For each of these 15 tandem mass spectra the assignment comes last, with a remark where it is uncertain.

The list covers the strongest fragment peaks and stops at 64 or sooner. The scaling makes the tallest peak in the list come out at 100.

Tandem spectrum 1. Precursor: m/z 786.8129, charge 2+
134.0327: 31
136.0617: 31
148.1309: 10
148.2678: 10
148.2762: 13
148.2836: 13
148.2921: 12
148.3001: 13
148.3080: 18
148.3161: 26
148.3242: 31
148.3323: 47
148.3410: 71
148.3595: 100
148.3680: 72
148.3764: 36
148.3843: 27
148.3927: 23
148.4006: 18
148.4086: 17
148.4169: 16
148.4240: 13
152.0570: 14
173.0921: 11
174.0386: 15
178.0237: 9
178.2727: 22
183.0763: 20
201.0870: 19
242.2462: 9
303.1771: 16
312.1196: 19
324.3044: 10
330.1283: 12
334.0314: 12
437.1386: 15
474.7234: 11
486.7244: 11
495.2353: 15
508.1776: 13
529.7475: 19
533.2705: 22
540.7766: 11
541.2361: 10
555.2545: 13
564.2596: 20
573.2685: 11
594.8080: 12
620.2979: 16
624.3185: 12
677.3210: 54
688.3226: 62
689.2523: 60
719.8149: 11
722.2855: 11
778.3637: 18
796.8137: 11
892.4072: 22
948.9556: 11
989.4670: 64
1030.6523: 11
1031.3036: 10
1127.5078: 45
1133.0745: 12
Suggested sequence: EAESS(+79.97)PNTGSTEQR (0.90); or EAES(+79.97)SPNTGSTEQR (0.10)
The peaks do not settle the modification site.
Modifications: phosphorylation on S5 | Calculated mass: 1571.6101 Da | Precursor mass error: +0.7 ppm | Order not shown by the fragments: S4-S5, T11-E12, Q13-R14
Marked peaks (best match):
* 173.0921 = a2
* 183.0763 = b2-H2O
* 201.0870 = b2
* 303.1771 = y2
* 312.1196 = b3-H2O
* 330.1283 = b3
* 486.7244 = y9-NH3^2
* 495.2353 = y9^2
* 529.7475 = y10-H3PO4^2
* 533.2705 = y4
* 573.2685 = y11-H3PO4^2
* 620.2979 = y5
* 677.3210 = y6
* 722.2855 = y13^2
* 778.3637 = y7
* 892.4072 = y8
* 989.4670 = y9

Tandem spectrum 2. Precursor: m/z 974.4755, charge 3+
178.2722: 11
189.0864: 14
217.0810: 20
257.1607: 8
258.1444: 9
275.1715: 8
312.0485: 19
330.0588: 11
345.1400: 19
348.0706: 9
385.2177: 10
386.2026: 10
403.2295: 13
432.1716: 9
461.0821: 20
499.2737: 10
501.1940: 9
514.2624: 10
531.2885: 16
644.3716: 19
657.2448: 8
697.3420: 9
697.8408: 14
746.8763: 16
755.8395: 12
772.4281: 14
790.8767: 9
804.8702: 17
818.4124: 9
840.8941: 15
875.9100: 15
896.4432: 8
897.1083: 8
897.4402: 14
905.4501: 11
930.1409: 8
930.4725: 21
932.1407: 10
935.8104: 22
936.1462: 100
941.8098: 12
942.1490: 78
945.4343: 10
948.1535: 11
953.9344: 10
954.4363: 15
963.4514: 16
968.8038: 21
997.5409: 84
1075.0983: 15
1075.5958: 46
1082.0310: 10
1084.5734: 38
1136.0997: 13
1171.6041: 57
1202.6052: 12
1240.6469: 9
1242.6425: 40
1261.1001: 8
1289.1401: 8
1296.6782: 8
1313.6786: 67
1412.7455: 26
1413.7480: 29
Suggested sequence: SEQSSSS(+79.97)PKRNQLVAASSPQQLQQQK (0.65); or SEQSS(+79.97)SSPKRNQLVAASSPQQLQQQK (0.20); or SEQSSS(+79.97)SPKRNQLVAASSPQQLQQQK (0.10)
The peaks do not settle the modification site.
Marked peaks (best match):
* 189.0864 = a2
* 217.0810 = b2
* 257.1607 = y2-H2O
* 258.1444 = y2-NH3
* 275.1715 = y2
* 345.1400 = b3
* 385.2177 = y3-H2O
* 386.2026 = y3-NH3
* 403.2295 = y3
* 432.1716 = b4
* 499.2737 = y8^2
* 501.1940 = b5-H2O
* 514.2624 = y4-NH3
* 531.2885 = y4
* 644.3716 = y5
* 772.4281 = y6
* 804.8702 = b14^2
* 875.9100 = b16^2
* 941.8098 = precursor-H3PO4^3
* 953.9344 = b18-H2O^2
* 954.4363 = b18-H2O^2 iso1
* 968.8038 = precursor-NH3^3
* 997.5409 = y8
* 1075.0983 = y19^2
* 1084.5734 = y9
* 1171.6041 = y10
* 1242.6425 = y11
* 1289.1401 = y23^2
* 1313.6786 = y12
* 1412.7455 = y13
* 1413.7480 = y13 iso1

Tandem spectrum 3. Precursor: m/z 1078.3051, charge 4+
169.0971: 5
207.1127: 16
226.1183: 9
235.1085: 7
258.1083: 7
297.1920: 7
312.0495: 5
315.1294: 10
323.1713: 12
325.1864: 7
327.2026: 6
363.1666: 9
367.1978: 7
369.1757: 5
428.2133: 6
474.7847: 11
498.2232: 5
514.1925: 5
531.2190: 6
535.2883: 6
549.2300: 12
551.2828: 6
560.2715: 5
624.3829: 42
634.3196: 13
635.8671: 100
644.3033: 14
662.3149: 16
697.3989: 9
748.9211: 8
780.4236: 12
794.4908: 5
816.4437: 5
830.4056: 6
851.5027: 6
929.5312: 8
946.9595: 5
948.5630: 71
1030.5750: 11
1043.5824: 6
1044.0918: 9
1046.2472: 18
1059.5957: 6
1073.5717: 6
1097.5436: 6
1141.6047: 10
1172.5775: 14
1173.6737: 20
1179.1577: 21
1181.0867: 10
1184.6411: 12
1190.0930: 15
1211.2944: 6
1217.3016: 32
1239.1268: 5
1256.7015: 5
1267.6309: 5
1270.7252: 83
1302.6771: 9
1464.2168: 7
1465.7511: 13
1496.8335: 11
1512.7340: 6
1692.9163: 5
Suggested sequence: no peptide assigned

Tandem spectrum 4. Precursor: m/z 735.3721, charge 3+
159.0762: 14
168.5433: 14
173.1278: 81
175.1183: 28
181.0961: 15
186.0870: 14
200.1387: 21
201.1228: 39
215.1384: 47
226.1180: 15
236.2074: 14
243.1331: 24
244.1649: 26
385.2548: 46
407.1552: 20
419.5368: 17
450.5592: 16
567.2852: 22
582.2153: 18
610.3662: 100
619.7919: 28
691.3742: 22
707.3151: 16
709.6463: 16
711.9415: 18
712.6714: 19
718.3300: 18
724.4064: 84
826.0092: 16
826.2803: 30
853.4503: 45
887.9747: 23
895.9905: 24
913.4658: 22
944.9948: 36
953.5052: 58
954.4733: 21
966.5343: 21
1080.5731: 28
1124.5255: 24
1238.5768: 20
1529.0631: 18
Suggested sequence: SLDSAIRS(+79.97)TINLENPQPIR (0.55); or SLDS(+79.97)AIRSTINLENPQPIR (0.30); or SLDSAIRST(+79.97)INLENPQPIR (0.10)
The peaks do not settle the modification site.
Marked peaks (best match):
* 159.0762 = internal-SA
* 173.1278 = a2
* 175.1183 = y1
* 201.1228 = b2
* 215.1384 = internal-TI
* 226.1180 = internal-PQ
* 243.1331 = internal-LE
* 385.2548 = y3
* 610.3662 = y5
* 619.7919 = b11^2
* 724.4064 = y6
* 853.4503 = y7
* 895.9905 = y16-H3PO4^2
* 913.4658 = b9-H3PO4
* 953.5052 = y17-H3PO4^2
* 966.5343 = y8
* 1080.5731 = y9
* 1124.5255 = b10
* 1238.5768 = b11

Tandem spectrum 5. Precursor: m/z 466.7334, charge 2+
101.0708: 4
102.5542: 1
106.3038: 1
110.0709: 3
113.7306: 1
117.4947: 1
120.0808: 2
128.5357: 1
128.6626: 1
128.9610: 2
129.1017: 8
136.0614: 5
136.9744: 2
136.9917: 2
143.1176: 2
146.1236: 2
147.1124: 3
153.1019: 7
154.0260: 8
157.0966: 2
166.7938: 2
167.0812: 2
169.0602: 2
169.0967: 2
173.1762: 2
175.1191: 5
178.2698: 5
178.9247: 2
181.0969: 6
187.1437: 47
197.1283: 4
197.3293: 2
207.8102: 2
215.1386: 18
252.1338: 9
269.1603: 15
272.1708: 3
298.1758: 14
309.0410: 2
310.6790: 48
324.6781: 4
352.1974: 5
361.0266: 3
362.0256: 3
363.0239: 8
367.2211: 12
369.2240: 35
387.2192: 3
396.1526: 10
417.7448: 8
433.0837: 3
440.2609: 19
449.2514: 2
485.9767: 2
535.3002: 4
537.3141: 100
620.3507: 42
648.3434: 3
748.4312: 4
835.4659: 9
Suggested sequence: TLT(+79.97)PAPPR (0.99)
Modifications: phosphorylation on T3 | Calculated mass: 931.4528 Da | Precursor mass error: -0.6 ppm | Order not shown by the fragments: T1-L2
Marked peaks:
* 169.0967 = internal-PA
* 175.1191 = y1
* 187.1437 = a2
* 197.1283 = b2-H2O
* 215.1386 = b2
* 269.1603 = y5^2
* 272.1708 = y2
* 298.1758 = b3-H3PO4
* 310.6790 = y6-H3PO4^2
* 352.1974 = y3-NH3
* 367.2211 = y7-H3PO4^2
* 369.2240 = y3
* 396.1526 = b3
* 417.7448 = precursor-H3PO4^2
* 440.2609 = y4
* 537.3141 = y5
* 620.3507 = y6-H3PO4

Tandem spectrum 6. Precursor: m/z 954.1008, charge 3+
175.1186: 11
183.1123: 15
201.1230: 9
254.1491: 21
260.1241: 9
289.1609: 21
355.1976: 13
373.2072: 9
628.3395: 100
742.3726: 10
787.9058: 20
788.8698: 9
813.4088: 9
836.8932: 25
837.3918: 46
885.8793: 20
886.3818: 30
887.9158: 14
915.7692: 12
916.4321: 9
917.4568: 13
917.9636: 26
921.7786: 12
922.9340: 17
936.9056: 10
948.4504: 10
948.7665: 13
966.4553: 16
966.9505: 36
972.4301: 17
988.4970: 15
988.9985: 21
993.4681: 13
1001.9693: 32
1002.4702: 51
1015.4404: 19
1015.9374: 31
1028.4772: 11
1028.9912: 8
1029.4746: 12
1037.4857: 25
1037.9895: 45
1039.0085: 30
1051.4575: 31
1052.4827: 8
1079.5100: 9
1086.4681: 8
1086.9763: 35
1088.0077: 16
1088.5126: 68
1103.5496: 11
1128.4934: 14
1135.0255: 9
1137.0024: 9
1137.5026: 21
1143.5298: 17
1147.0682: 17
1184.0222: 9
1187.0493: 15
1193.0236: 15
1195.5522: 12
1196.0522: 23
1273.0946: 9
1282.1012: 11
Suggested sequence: unidentified

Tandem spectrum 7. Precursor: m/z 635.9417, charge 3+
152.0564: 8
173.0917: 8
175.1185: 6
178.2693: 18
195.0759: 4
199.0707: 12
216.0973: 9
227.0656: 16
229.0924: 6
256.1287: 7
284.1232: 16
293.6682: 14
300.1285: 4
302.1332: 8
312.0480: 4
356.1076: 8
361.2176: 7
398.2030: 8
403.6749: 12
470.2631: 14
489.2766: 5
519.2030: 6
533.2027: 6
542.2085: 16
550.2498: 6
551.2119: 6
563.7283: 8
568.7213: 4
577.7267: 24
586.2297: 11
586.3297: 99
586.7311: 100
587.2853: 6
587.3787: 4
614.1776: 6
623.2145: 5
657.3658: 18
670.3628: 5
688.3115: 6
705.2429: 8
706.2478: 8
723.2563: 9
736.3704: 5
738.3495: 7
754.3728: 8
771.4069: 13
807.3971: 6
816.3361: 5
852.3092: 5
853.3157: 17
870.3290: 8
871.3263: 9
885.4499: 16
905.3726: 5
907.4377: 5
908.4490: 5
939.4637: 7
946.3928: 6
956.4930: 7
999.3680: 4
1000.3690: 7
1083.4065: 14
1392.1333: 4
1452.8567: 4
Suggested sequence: SQS(+79.97)LTS(+79.97)SVANNAPQSVR (0.25); or SQS(+79.97)LTSS(+79.97)VANNAPQSVR (0.25); or SQSLTS(+79.97)S(+79.97)VANNAPQSVR (0.15); or SQS(+79.97)LT(+79.97)SSVANNAPQSVR (0.15)
The peaks do not settle the modification site.
Marked peaks (best match):
* 175.1185 = y1
* 199.0707 = b2-NH3
* 216.0973 = b2
* 293.6682 = y5^2
* 300.1285 = internal-ANN
* 361.2176 = y3
* 398.2030 = b4-H3PO4
* 489.2766 = y4
* 586.3297 = y5
* 657.3658 = y6
* 771.4069 = y7
* 885.4499 = y8
* 939.4637 = y9-NH3
* 956.4930 = y9

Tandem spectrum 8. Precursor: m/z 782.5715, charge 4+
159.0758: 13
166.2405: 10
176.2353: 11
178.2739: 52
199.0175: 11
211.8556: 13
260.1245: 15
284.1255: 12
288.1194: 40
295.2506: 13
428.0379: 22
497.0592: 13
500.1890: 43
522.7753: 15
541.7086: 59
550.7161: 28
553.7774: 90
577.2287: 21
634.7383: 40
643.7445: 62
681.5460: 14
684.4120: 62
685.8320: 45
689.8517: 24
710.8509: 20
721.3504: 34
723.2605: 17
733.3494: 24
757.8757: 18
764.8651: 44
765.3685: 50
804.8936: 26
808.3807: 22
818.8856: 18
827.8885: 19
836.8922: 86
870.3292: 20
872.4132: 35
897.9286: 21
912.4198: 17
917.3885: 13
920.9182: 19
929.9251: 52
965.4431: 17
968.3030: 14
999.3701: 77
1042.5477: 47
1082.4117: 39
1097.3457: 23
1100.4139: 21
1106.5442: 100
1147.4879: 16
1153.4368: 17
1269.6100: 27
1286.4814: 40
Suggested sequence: (+42.01)-S(+79.97)DEEHTFETADAGSSATYPM(+15.99)QC(+57.02)SALRK (0.90); or (+42.01)-SDEEHT(+79.97)FETADAGSSATYPM(+15.99)QC(+57.02)SALRK (0.05)
The peaks do not settle the modification site.
Modifications: acetylation on the N-terminus, phosphorylation on S1, oxidation on M20 and carbamidomethylation on C22 | Calculated mass: 3126.2584 Da | Precursor mass error: -0.5 ppm | Order not shown by the fragments: S1-F7, P19-K27
Marked peaks (best match):
* 159.0758 = internal-SA
* 260.1245 = internal-SAT
* 288.1194 = internal-TAD
* 500.1890 = b8-H3PO4^2
* 550.7161 = b9-H3PO4^2
* 553.7774 = y9^2
* 643.7445 = b11-H3PO4^2
* 685.8320 = y11^2
* 721.3504 = y12^2
* 723.2605 = b6-H3PO4
* 764.8651 = y13^2
* 765.3685 = y13^2 iso1
* 804.8936 = y15-CH4SO^2
* 808.3807 = y14^2
* 827.8885 = y15-H2O^2
* 836.8922 = y15^2
* 870.3292 = b7-H3PO4
* 872.4132 = y16^2
* 897.9286 = y17-CH4SO^2
* 920.9182 = y17-H2O^2
* 929.9251 = y17^2
* 965.4431 = y18^2
* 968.3030 = b7
* 999.3701 = b8-H3PO4
* 1042.5477 = y9-CH4SO
* 1097.3457 = b8
* 1100.4139 = b9-H3PO4
* 1106.5442 = y9
* 1269.6100 = y10
* 1286.4814 = b11-H3PO4

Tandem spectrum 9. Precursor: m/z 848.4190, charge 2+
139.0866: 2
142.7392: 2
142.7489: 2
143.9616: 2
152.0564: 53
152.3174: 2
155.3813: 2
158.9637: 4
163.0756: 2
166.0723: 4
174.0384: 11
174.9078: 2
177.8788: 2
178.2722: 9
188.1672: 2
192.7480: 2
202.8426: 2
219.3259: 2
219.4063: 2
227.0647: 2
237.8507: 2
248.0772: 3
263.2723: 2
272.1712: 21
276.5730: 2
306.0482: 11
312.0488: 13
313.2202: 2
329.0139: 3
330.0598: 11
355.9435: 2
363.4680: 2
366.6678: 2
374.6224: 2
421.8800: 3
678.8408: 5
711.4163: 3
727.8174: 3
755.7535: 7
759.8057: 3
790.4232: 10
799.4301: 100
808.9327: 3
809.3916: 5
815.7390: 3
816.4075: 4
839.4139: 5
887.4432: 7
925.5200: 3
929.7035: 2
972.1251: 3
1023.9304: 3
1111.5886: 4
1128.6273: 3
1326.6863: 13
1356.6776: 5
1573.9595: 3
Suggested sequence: no confident match

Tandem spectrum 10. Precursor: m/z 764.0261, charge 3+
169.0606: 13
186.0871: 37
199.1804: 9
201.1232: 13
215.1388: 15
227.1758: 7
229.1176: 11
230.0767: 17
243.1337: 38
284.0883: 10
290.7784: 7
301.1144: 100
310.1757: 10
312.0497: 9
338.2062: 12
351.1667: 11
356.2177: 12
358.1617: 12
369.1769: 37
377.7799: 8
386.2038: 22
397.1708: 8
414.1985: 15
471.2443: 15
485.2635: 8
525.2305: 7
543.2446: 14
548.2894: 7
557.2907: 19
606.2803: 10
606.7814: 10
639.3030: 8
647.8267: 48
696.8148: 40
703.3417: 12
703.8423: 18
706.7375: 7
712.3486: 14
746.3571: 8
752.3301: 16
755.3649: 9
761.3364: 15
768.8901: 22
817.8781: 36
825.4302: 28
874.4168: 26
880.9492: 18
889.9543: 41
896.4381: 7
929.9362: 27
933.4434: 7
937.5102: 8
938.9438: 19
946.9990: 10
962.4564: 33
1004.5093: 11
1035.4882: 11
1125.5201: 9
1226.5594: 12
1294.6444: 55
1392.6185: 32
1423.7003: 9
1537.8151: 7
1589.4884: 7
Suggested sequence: ANDIEILEPMESLRS(+79.97)TTKY (0.35); or ANDIEILEPMESLRST(+79.97)TKY (0.25); or ANDIEILEPMES(+79.97)LRSTTKY (0.20); or ANDIEILEPMESLRSTT(+79.97)KY (0.15)
The peaks do not settle the modification site.
Marked peaks (best match):
* 169.0606 = b2-NH3
* 186.0871 = b2
* 199.1804 = internal-IL-CO
* 201.1232 = internal-SL
* 215.1388 = internal-IE-CO
* 227.1758 = internal-IL
* 229.1176 = internal-DI
* 230.0767 = internal-ND
* 243.1337 = internal-IE
* 284.0883 = b3-NH3
* 301.1144 = b3
* 310.1757 = y2
* 338.2062 = internal-IEI-H2O
* 356.2177 = internal-IEI
* 358.1617 = internal-DIE
* 386.2038 = a4
* 397.1708 = b4-NH3
* 414.1985 = b4
* 471.2443 = internal-DIEI
* 485.2635 = internal-EILE
* 525.2305 = b5-H2O
* 543.2446 = b5
* 639.3030 = b6-NH3
* 647.8267 = y11-H3PO4^2
* 696.8148 = y11^2
* 712.3486 = y12-H3PO4^2
* 752.3301 = y12-H2O^2
* 761.3364 = y12^2
* 768.8901 = y13-H3PO4^2
* 817.8781 = y13^2
* 825.4302 = y14-H3PO4^2
* 874.4168 = y14^2
* 889.9543 = y15-H3PO4^2
* 929.9362 = y15-H2O^2
* 937.5102 = y8-H3PO4
* 938.9438 = y15^2
* 1035.4882 = y8
* 1294.6444 = y11-H3PO4
* 1392.6185 = y11
* 1423.7003 = y12-H3PO4

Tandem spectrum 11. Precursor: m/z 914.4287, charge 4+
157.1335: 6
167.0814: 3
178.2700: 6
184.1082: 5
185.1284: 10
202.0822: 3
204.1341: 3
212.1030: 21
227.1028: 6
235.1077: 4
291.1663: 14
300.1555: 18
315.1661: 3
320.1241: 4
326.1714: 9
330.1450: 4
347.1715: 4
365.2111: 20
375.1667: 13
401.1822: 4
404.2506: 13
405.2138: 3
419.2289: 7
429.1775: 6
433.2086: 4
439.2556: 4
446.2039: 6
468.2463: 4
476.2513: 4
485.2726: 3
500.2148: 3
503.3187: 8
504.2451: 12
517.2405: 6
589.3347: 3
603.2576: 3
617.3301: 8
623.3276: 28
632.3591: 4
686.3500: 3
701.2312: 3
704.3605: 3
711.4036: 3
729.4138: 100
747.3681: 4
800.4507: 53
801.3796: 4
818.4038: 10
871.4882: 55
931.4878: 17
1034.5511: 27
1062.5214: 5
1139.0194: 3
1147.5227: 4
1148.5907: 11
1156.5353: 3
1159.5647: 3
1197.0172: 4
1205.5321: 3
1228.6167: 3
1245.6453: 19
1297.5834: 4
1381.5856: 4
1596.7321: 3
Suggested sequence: IADFGLSNIMTDGNFLKTS(+79.97)C(+57.02)GSPNYAAPEVISGK (0.40); or IADFGLSNIMTDGNFLKTSC(+57.02)GS(+79.97)PNYAAPEVISGK (0.30); or IADFGLSNIMTDGNFLKT(+79.97)SC(+57.02)GSPNYAAPEVISGK (0.20); or IADFGLSNIMT(+79.97)DGNFLKTSC(+57.02)GSPNYAAPEVISGK (0.05)
The peaks do not settle the modification site.
Marked peaks (best match):
* 157.1335 = a2
* 184.1082 = internal-PN-CO
* 185.1284 = b2
* 202.0822 = internal-SN
* 204.1341 = y2
* 212.1030 = internal-PN
* 227.1028 = internal-PE
* 235.1077 = internal-YA
* 291.1663 = y3
* 300.1555 = b3
* 315.1661 = internal-LSN
* 320.1241 = internal-DFG
* 326.1714 = internal-PEV
* 365.2111 = y7^2
* 375.1667 = internal-PNY
* 404.2506 = y4
* 405.2138 = internal-FGLS
* 433.2086 = internal-DFGL
* 439.2556 = internal-PEVI
* 446.2039 = internal-SNIM
* 476.2513 = a5
* 503.3187 = y5
* 504.2451 = b5
* 517.2405 = internal-PNYAA
* 589.3347 = a6
* 617.3301 = b6
* 623.3276 = y12^2
* 632.3591 = y6
* 686.3500 = b7-H2O
* 704.3605 = b7
* 711.4036 = y7-H2O
* 729.4138 = y7
* 800.4507 = y8
* 801.3796 = b8-NH3
* 818.4038 = b8
* 871.4882 = y9
* 931.4878 = b9
* 1034.5511 = y10
* 1062.5214 = b10
* 1148.5907 = y11
* 1156.5353 = b22-H3PO4^2
* 1197.0172 = b22-NH3^2
* 1205.5321 = b22^2
* 1228.6167 = y12-NH3
* 1245.6453 = y12
* 1596.7321 = b15

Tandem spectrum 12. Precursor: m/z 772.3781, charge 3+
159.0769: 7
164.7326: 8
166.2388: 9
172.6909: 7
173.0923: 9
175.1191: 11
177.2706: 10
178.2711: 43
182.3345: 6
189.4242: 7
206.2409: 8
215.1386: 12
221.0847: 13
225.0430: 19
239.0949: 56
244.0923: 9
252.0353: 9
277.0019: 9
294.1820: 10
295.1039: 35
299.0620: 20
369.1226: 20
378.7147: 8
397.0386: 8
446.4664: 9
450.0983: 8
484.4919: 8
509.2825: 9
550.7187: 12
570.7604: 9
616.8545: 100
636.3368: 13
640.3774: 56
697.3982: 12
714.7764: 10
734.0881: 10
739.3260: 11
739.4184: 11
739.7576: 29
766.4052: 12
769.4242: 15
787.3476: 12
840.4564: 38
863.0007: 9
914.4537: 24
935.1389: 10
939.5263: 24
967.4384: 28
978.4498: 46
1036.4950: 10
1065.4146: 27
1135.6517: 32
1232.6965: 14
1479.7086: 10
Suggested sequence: no peptide assigned

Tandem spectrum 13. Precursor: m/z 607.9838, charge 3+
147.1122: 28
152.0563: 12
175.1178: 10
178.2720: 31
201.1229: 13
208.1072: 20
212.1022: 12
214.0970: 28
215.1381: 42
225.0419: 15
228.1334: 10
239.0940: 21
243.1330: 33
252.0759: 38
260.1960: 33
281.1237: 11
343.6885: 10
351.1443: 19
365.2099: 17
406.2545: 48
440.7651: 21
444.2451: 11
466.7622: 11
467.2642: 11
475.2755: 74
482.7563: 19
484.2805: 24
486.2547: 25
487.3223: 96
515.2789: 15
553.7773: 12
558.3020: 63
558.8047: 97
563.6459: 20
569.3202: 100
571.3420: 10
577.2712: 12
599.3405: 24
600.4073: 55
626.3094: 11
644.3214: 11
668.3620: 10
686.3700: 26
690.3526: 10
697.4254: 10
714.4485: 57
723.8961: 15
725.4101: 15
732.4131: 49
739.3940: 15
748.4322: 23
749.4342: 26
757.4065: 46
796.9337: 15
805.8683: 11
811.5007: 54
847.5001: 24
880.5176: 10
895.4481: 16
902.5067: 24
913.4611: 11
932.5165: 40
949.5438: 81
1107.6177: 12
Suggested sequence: LEKDISASS(+79.97)PNLGGILK (0.95)
Modifications: phosphorylation on S9 | Calculated mass: 1820.9285 Da | Precursor mass error: +0.6 ppm | Order not shown by the fragments: L1-E2, K3-D4, S8-S9, G13-I15
Marked peaks:
* 147.1122 = y1
* 215.1381 = a2
* 228.1334 = internal-LGG
* 243.1330 = b2
* 260.1960 = y2
* 343.6885 = b6^2
* 406.2545 = y8^2
* 440.7651 = y9-H3PO4^2
* 444.2451 = internal-KDIS
* 484.2805 = y10-H3PO4^2
* 486.2547 = b4
* 487.3223 = y5
* 571.3420 = a5
* 599.3405 = b5
* 600.4073 = y6
* 668.3620 = b6-H2O
* 686.3700 = b6
* 697.4254 = y7-NH3
* 714.4485 = y7
* 739.3940 = b7-H2O
* 757.4065 = b7
* 811.5007 = y8
* 880.5176 = y9-H3PO4
* 913.4611 = b9-H3PO4

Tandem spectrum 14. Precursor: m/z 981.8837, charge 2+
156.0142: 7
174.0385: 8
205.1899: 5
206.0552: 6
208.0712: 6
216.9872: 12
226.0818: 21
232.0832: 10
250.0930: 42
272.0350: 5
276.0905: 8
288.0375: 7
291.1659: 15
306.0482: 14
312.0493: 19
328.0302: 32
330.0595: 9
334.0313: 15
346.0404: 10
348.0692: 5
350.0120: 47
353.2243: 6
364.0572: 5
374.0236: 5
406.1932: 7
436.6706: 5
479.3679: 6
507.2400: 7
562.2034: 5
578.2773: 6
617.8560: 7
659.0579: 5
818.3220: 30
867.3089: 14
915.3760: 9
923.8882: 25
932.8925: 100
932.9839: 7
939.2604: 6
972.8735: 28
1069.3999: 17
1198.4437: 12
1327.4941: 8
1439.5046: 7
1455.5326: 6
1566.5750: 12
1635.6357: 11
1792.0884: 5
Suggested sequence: KTPT(+79.97)QEEGC(+57.02)NC(+57.02)ATDSGK (0.90); or KT(+79.97)PTQEEGC(+57.02)NC(+57.02)ATDSGK (0.10)
The peaks do not settle the modification site.
Modifications: phosphorylation on T4, carbamidomethylation on C9 and carbamidomethylation on C11 | Calculated mass: 1961.7496 Da | Precursor mass error: +1.6 ppm | Order not shown by the fragments: K1-T2, P3-T4, G8-C11, S15-K17
Marked peaks (best match):
* 291.1659 = y3
* 406.1932 = y4
* 507.2400 = y5
* 578.2773 = y6
* 818.3220 = y15-H3PO4^2
* 867.3089 = y15^2
* 932.8925 = precursor-H3PO4^2
* 972.8735 = precursor-H2O^2
* 1069.3999 = y10
* 1198.4437 = y11
* 1327.4941 = y12
* 1439.5046 = b12-NH3
* 1455.5326 = y13
* 1635.6357 = y15-H3PO4

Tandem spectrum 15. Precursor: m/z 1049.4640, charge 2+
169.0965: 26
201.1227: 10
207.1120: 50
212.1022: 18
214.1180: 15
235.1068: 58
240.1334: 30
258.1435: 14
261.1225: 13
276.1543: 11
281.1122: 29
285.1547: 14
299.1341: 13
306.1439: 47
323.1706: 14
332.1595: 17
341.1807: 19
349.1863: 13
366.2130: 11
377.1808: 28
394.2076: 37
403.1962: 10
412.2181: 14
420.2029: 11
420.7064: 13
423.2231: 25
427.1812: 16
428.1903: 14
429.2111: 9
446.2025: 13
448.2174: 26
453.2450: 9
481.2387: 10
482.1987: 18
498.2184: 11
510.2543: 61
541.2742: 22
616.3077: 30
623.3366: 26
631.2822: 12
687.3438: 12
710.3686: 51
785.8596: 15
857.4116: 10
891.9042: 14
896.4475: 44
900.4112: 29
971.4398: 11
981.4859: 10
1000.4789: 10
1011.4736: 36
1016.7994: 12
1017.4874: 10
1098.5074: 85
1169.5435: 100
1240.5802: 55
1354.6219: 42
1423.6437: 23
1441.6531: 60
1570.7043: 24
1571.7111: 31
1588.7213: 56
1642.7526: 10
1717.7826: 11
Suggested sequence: LST(+79.97)GAFSNAASDWSLSFEK (0.90); or LS(+79.97)TGAFSNAASDWSLSFEK (0.05)
The peaks do not settle the modification site.
Modifications: phosphorylation on T3 | Calculated mass: 2096.9092 Da | Precursor mass error: +2.0 ppm | Order not shown by the fragments: L1-S2, T3-F6, E18-K19
Marked peaks (best match):
* 201.1227 = b2
* 207.1120 = internal-FS-CO
* 235.1068 = internal-FS
* 258.1435 = y2-H2O
* 276.1543 = y2
* 306.1439 = internal-AFS
* 341.1807 = b4-H3PO4
* 412.2181 = b5-H3PO4
* 423.2231 = y3
* 510.2543 = y4
* 623.3366 = y5
* 710.3686 = y6
* 785.8596 = y14-H2O^2
* 896.4475 = y7
* 900.4112 = y17-H3PO4^2
* 1000.4789 = precursor-H3PO4^2
* 1011.4736 = y8
* 1098.5074 = y9
* 1169.5435 = y10
* 1240.5802 = y11
* 1354.6219 = y12
* 1423.6437 = y13-H2O
* 1441.6531 = y13

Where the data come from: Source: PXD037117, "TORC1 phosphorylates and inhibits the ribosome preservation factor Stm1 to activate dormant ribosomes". Organisms in this study: Saccharomyces cerevisiae and Homo sapiens. The peptides were measured on Orbitrap Fusion Lumos.